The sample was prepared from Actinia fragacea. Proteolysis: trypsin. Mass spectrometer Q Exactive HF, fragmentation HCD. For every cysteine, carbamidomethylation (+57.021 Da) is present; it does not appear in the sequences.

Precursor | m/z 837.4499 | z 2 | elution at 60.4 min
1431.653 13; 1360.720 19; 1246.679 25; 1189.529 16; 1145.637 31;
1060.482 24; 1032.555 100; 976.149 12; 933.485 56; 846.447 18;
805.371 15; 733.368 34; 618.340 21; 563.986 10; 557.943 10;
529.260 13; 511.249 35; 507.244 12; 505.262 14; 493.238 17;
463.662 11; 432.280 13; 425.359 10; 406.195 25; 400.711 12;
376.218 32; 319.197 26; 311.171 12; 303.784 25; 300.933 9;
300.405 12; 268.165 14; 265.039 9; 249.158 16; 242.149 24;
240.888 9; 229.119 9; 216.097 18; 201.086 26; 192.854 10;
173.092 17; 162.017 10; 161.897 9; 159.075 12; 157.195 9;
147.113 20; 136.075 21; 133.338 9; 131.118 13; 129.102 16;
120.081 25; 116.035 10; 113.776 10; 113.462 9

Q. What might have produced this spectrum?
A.
* EALNTIVSIDLETQK (0.99)

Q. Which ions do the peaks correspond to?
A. 129.102 is y1-H2O | 147.113 is y1 | 173.092 is a2 | 201.086 is b2 | 216.097 is int. NT | 229.119 is int. ID | 376.218 is y3 | 505.262 is y4 | 511.249 is b5-H2O | 529.260 is b5 | 618.340 is y5 | 733.368 is y6 | 846.447 is y7 | 933.485 is y8 | 1032.555 is y9 | 1145.637 is y10 | 1246.679 is y11 | 1360.720 is y12